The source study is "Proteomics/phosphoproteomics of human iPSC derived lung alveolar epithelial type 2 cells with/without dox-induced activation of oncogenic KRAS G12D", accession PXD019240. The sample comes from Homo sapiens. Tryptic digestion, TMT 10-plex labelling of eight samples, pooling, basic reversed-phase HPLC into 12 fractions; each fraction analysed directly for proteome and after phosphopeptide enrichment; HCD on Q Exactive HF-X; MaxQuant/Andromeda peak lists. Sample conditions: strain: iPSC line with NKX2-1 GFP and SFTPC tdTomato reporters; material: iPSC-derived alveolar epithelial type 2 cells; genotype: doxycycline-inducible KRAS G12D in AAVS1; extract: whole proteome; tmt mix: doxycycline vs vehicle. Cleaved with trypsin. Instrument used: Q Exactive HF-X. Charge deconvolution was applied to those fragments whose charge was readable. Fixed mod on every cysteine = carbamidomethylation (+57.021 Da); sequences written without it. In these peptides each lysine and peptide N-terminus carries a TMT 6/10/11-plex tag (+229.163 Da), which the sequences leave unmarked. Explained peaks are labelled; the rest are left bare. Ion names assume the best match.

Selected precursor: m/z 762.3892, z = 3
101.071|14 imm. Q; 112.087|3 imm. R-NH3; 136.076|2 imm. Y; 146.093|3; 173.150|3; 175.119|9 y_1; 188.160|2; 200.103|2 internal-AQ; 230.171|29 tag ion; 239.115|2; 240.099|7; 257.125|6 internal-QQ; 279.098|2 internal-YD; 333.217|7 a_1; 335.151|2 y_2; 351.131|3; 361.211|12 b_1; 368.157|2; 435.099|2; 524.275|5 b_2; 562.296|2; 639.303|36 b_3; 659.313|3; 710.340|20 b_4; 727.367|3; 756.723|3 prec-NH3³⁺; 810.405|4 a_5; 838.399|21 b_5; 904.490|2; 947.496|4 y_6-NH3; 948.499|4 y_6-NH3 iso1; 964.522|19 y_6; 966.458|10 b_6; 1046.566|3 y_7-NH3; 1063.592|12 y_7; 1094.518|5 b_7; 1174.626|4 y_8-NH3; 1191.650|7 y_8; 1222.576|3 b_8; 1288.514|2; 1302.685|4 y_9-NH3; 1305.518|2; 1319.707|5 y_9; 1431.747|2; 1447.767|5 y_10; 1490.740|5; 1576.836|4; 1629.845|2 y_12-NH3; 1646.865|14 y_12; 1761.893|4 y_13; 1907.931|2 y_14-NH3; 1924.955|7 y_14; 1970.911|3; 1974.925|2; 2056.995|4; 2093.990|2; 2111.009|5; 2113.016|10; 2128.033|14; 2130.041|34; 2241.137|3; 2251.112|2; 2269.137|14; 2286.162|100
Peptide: MYDAQQQQVGTNKCR
How sure: near certain, 99%
Modifications: only the fixed ones | Formula: C89[13C]8H159N27[15N]2O30S2 | Share of listed intensity explained: 55% | Bond coverage: 11 of 14 | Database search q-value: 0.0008 | Protein match: Prolow-density lipoprotein receptor-related protein 1 (LRP1, Q07954) | Protein positions: 794-808 | Species: Homo sapiens